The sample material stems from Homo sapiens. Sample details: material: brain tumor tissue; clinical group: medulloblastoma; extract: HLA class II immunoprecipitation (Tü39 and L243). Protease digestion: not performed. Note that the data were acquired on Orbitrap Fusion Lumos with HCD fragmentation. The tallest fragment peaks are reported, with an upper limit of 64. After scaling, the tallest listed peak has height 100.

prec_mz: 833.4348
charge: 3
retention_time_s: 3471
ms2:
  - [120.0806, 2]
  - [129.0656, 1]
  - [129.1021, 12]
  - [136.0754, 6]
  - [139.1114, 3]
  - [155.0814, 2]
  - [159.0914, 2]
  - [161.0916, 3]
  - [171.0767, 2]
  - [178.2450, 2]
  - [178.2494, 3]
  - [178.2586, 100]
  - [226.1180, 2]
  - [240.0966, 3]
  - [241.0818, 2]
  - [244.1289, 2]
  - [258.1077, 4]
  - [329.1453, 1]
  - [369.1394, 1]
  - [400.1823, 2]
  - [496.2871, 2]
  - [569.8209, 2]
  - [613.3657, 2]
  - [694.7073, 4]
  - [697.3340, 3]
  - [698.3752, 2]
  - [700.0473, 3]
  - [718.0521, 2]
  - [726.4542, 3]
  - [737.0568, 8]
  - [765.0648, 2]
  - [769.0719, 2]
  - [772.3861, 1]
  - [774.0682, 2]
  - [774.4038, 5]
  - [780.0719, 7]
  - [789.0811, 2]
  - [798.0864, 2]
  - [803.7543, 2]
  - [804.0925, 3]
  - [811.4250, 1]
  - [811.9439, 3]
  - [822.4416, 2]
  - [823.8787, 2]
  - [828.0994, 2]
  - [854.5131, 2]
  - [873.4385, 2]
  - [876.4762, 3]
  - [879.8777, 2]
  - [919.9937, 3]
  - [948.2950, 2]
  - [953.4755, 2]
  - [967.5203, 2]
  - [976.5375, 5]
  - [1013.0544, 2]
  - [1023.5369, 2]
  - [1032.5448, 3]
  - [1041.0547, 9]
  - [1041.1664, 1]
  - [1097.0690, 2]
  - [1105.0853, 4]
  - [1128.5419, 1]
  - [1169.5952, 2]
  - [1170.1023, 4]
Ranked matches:
  ADKKAVIQHFQEKVESLEQEAA 0.99
Elemental formula: C109H176N30O37
Theoretical neutral mass: 2497.2813 Da
Mass error: +0.5 ppm
Share of listed intensity explained: 21%
Cleavages seen: 13 of 21
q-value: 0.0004
Protein: Amyloid-beta precursor protein (APP, P05067)
Position in protein: 426-447
Taxon: Homo sapiens
Measured neutral mass: 2497.283 Da
Annotated peaks: 120.0806 is Imm-F; 161.0916 is y2; 400.1823 is y4-18; 496.2871 is b9^2+; 569.8209 is b10^2+; 613.3657 is b6; 698.3752 is b12^2+; 726.4542 is b7; 811.9439 is b14^2+; 854.5131 is b8; 876.4762 is b15^2+; 919.9937 is b16^2+; 967.5203 is b17-18^2+; 976.5375 is b17^2+; 1032.5448 is b18-17^2+; 1041.0547 is b18^2+; 1105.0853 is b19^2+; 1169.5952 is b20^2+; 1170.1023 is b20^2+ M+1